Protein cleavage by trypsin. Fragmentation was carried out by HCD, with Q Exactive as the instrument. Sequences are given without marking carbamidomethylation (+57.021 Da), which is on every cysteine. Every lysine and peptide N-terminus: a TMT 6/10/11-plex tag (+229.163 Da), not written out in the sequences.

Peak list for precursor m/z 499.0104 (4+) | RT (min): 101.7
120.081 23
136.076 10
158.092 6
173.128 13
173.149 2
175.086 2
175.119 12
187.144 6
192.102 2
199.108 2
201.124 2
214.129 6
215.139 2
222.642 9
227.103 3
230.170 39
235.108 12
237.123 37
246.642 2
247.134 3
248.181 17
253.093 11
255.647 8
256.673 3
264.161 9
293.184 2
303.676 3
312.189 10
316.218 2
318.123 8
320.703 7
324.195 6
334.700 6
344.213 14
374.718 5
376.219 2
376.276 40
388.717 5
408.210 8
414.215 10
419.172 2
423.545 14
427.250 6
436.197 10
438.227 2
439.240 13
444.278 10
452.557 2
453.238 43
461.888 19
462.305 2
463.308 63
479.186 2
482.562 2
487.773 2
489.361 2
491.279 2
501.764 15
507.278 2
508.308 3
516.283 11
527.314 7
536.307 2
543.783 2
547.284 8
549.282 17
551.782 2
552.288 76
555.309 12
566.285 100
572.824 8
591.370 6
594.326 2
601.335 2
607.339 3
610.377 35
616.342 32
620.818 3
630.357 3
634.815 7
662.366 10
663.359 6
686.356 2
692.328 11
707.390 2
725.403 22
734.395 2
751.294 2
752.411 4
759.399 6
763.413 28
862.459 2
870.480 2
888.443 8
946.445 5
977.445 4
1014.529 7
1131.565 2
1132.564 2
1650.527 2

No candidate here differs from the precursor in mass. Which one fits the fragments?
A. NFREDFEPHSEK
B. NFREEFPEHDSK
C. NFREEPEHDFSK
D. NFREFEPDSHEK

C
Matching the b and y ions to the spectrum gives 6 for A, 7 for B, 17 for C and 5 for D.

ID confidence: 0.99
Ion assignments: 566.285: b7^2+ | 463.308: y2 | 453.238: b5^2+ | 376.276: y1 | 230.170: tag ion | 610.377: y3 | 120.081: F immonium | 725.403: y4 | 461.888: b9^3+ | 501.764: b6^2+ | 423.545: b8^3+ | 344.213: b1 | 235.108: int FS | 253.093: int HD | 692.328: b9^2+ | 888.443: b5-NH3 | 634.815: b8^2+ | 324.195: b3^2+ | 759.399: b4-NH3 | 388.717: b4^2+ | 227.103: int EP | 630.357: b3-NH3 | 479.186: int PEHD | 1132.564: b7 M+1 | 707.390: y4-H2O | 199.108: int EP-CO | 862.459: y5 | 1131.565: b7 | 491.279: b2 | 316.218: a1